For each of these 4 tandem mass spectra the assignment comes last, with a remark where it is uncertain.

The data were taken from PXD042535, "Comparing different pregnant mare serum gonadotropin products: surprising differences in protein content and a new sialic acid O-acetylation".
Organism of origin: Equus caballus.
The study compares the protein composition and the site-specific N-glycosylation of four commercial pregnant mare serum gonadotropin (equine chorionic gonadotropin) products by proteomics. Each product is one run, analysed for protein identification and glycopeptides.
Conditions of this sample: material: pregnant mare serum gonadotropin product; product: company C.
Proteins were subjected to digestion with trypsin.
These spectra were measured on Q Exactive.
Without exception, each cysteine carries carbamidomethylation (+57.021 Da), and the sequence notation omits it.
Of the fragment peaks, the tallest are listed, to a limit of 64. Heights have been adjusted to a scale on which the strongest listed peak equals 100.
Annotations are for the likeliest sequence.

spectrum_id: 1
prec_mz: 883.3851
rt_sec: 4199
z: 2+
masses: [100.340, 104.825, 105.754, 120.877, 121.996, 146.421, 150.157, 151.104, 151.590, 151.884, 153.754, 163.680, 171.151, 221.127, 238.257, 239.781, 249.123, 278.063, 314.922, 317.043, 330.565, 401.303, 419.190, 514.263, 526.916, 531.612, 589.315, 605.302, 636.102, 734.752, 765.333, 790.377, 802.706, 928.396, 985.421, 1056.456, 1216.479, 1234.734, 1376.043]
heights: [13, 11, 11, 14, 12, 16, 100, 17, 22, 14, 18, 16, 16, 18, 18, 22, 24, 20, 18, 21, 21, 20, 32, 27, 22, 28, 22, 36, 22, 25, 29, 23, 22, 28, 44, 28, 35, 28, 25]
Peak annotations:
- y5, 605.302
- y6 +C, 765.333
- y7 +Y, 928.396
- y8 +G, 985.421
- y9 +A, 1056.456
- y10 +C, 1216.479
- b2 +FT, 249.123
- b4-H2O, 419.190
- a2, 221.127
Rank 1: FTTSICAGYCPSM(ox)VR
Confidence in the match: likely
Alternative assignments: FTTSICAGYCP(ox)SMVR (long shot)
Same sequence; the site is what is uncertain.
From protein: Lutropin/choriogonadotropin subunit beta (LHB, P08751)

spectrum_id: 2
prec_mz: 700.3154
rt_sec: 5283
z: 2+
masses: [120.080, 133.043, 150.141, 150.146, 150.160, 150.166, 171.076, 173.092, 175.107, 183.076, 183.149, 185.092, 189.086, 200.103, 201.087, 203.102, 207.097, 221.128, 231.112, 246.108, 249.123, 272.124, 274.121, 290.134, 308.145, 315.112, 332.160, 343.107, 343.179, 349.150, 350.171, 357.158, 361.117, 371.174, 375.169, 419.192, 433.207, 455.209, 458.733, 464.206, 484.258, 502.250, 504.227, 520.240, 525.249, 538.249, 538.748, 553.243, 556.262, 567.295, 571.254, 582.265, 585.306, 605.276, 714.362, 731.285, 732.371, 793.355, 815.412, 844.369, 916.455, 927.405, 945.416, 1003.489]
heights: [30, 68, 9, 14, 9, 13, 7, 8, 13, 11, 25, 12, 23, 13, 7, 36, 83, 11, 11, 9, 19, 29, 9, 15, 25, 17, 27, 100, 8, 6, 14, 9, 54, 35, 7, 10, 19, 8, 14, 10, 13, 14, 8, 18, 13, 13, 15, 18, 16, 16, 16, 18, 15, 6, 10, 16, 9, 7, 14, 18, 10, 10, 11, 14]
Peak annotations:
- y2 +TS, 207.097
- y3 +T, 308.145
- y4 +F, 455.209
- y5 +T, 556.262
- b2 +EA, 201.087
- b3 +C, 361.117
- b5 +PI, 571.254
- b6 +C, 731.285
- b7 +I, 844.369
- b8 +T, 945.416
- y2-H2O, 189.086
- y3-H2O, 290.134
- y5-H2O, 538.249
- b2-H2O, 183.076
- b3-H2O, 343.107
- b5-H2O, 553.243
- b8-H2O, 927.405
- a2, 173.092
- int. TT-CO, 175.107
- int. TT-H2O, 185.092
- int. TT, 203.102
- int. TF-CO, 221.128
- int. TF-H2O, 231.112
- int. TF, 249.123
- int. IC, 274.121
- int. TFT-H2O, 332.160
- int. TFT, 350.171
- int. CIT-H2O, 357.158
- int. CPI, 371.174
- int. CIT, 375.169
- int. PICI, 484.258
- int. PICIT, 585.306
- int. PICITF, 732.371
- imm(F), 120.080
- imm(C(cam)), 133.043
Rank 1: EACPICITFTTS
Confidence in the match: near certain
Modifications: only the fixed ones
Calculated monoisotopic mass: 1398.6159 Da
Bond coverage: 8 of 11
From protein: Lutropin/choriogonadotropin subunit beta (LHB, P08751)
Cleavage: one end was not made by the enzyme

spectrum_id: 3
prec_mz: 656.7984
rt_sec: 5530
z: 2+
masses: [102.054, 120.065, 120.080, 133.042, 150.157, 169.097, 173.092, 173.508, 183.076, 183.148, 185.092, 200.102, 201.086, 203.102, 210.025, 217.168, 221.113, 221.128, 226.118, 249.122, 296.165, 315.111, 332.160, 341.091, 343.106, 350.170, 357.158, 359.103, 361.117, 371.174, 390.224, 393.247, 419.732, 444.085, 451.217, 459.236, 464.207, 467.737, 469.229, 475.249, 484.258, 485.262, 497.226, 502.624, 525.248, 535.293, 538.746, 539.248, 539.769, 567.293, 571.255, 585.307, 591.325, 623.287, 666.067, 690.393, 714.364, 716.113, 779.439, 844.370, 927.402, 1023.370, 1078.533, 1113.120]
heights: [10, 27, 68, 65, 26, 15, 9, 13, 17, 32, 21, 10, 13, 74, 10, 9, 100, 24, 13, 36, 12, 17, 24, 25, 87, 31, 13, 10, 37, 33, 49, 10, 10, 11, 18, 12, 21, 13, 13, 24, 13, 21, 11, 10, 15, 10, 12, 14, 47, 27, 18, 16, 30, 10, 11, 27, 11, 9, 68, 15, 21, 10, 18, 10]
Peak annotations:
- y1 +T, 120.065
- y2 +T, 221.113
- y4 +TF, 469.229
- b2 +EA, 201.086
- b3 +C, 361.117
- b5 +PI, 571.255
- b7 +CI, 844.370
- y2-H2O, 203.102
- y3-H2O, 350.170
- y4-H2O, 451.217
- b2-H2O, 183.076
- b3-H2O, 343.106
- b8-H2O, 927.402
- a1, 102.054
- a2, 173.092
- int. CPI, 371.174
- int. PICI, 484.258
- int. PICIT, 585.307
- imm(F), 120.080
- imm(C(cam)), 133.042
Rank 1: EACPICITFTT
Confidence in the match: near certain
Modifications: only the fixed ones
Calculated monoisotopic mass: 1311.5839 Da
Bond coverage: 6 of 10
From protein: Lutropin/choriogonadotropin subunit beta (LHB, P08751)
Cleavage: one end was not made by the enzyme

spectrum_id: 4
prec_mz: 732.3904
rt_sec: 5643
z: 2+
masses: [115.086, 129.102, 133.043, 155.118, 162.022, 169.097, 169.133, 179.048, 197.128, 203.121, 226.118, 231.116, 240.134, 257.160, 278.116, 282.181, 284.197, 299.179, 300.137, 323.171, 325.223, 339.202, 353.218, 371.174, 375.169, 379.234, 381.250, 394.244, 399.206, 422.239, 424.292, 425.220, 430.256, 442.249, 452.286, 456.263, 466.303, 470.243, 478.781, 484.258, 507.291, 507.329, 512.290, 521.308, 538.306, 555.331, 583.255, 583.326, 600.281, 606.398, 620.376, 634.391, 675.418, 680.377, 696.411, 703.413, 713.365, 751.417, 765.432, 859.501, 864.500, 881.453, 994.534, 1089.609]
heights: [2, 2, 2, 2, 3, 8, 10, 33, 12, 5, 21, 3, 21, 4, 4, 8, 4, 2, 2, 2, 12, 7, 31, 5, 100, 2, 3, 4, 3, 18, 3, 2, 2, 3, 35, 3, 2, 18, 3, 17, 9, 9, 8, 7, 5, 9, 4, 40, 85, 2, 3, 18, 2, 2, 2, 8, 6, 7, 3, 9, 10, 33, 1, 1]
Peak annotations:
- y1 +C, 179.048
- y2 +V, 278.116
- y3 +P, 375.169
- y5 +PQ, 600.281
- y6 +I, 713.365
- y8 +PA, 881.453
- y9 +L, 994.534
- b2 +VM, 231.116
- b4 +PA, 399.206
- b5 +A, 470.243
- b6 +L, 583.326
- b7 +P, 680.377
- b8 +A, 751.417
- b9 +I, 864.500
- b11 +PQ, 1089.609
- y5-NH3, 583.255
- a2, 203.121
- a5, 442.249
- a6, 555.331
- int. PA, 169.097
- int. PV-CO, 169.133
- int. PV, 197.128
- int. PQ, 226.118
- int. PAA, 240.134
- int. ALP, 282.181
- int. MPA, 300.137
- int. PQP, 323.171
- int. IPQ, 339.202
- int. PAAL, 353.218
- int. MPAA, 371.174
- int. PAIP, 379.234
- int. PQPV, 422.239
- int. PAIPQ, 507.291
- int. PAALPA, 521.308
- imm(C(cam)), 133.043
Rank 1: VMPAALPAIPQPVC
Confidence in the match: near certain
Modifications: only the fixed ones
Calculated monoisotopic mass: 1462.7676 Da
Bond coverage: 10 of 13
From protein: Lutropin/choriogonadotropin subunit beta (LHB, P08751)
Cleavage: one end was not made by the enzyme